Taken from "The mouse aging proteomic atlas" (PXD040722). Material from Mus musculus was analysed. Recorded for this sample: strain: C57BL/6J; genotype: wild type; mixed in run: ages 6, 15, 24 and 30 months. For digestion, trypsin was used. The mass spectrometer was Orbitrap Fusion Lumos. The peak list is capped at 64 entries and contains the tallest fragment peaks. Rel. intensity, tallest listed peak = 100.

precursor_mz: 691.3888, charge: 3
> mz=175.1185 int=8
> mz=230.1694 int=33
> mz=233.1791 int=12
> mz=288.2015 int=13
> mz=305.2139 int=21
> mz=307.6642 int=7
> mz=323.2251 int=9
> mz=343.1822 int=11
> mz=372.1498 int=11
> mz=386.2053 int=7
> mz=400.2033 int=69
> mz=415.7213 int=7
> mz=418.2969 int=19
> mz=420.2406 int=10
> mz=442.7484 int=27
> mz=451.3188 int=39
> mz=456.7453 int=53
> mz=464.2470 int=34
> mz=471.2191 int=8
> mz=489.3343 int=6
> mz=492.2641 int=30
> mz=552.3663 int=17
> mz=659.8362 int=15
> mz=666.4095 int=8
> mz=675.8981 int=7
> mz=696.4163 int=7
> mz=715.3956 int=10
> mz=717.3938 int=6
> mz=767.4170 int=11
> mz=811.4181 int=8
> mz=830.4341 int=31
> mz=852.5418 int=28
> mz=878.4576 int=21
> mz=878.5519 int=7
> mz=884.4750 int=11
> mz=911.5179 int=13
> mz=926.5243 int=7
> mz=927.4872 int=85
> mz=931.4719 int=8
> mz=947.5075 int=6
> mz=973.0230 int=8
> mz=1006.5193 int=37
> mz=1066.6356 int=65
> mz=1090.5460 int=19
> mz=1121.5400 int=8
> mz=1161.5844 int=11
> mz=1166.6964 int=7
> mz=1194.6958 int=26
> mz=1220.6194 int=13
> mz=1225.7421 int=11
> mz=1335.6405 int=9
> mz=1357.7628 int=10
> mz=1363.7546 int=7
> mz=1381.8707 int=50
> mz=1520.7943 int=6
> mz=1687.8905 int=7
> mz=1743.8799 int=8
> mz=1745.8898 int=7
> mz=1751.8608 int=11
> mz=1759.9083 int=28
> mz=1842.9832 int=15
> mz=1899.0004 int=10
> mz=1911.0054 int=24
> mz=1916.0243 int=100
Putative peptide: (tmtpro)-K(tmtpro)DVDGAYM(diox)TK(tmtpro)
P(correct): 90%
Mods: a TMTpro tag on the N-terminus, a TMTpro tag on K1, dioxidation on M8 and a TMTpro tag on K10
Formula: C72[13C]21H153N15[15N]6O28S
Calculated mass: 2071.1441 Da
Matched intensity: 26%
Cleavages seen: 8 of 9
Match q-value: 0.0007
Protein match: Keratin, type II cytoskeletal 1 (KRT1, P04264)
Species: Homo sapiens
Precursor neutral mass: 2071.145 Da
Stretches of unproven order: G5-A6
Marked peaks: 451.3188 = y1, 552.3663 = y2, 715.3956 = y3, 878.4576 = y4, 1006.5193 = y6, 1121.5400 = y7, 1220.6194 = y8, 1335.6405 = y9, 852.5418 = b2, 1066.6356 = b4, 1194.6958 = b6, 1357.7628 = b7, 1520.7943 = b8, 811.4181 = b9^2, 1166.6964 = a6, 305.2139 = whole tag